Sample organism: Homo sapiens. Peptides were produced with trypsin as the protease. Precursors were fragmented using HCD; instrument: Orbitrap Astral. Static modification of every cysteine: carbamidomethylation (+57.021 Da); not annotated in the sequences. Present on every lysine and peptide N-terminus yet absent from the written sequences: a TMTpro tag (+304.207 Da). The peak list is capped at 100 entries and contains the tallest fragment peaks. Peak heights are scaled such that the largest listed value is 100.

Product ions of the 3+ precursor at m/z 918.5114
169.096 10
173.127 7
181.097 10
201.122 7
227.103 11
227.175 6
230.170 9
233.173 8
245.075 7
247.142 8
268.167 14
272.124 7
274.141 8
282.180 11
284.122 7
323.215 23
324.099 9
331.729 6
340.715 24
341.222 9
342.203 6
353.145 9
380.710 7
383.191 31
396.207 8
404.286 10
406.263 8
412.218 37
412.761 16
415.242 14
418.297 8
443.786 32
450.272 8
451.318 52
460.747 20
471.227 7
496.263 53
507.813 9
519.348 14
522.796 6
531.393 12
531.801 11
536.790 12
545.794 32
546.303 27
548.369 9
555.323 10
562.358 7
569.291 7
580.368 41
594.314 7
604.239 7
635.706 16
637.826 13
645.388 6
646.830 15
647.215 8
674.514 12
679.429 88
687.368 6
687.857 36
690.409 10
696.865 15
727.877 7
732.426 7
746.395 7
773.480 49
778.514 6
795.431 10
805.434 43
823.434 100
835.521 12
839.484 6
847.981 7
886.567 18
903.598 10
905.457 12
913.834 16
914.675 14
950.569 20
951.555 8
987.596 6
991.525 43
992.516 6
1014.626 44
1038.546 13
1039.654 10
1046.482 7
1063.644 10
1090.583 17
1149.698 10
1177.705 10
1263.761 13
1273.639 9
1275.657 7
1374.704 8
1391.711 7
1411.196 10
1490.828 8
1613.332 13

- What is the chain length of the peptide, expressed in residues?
  It contains 21 residues.

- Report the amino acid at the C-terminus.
  K, that is, lysine.

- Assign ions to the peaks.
  451.318 = y1 +K, 580.368 = y2 +E, 679.429 = y3 +V, 778.514 = y4 +V, 835.521 = y5 +G, 1063.644 = y7 +LD, 1263.761 = y9 +SL, 406.263 = b1 +T, 519.348 = b2 +L, 823.434 = b5 +SGC, 991.525 = b7 +PA, 1090.583 = b8 +V, 1391.711 = b11 +DSV, 562.358 = y2-H2O, 645.388 = b4-H2O, 805.434 = b5-H2O, 268.167 = int(PAV), 272.124 = int(DGV), 342.203 = int(LLD), 383.191 = int(PAVD), 569.291 = int(PAVDSV)

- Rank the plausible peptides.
  TLSGCPAVDSVVSLLDGVVEK, confident

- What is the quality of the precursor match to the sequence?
  Against the calculated m/z of 918.5132, the error is -2.0 ppm.

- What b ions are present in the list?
  b1, b2, b5, b7, b8 and b11.

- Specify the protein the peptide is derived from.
  E3 ubiquitin-protein transferase MAEA (MAEA, Q7L5Y9), residues 57 to 77.

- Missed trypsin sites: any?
  There are none.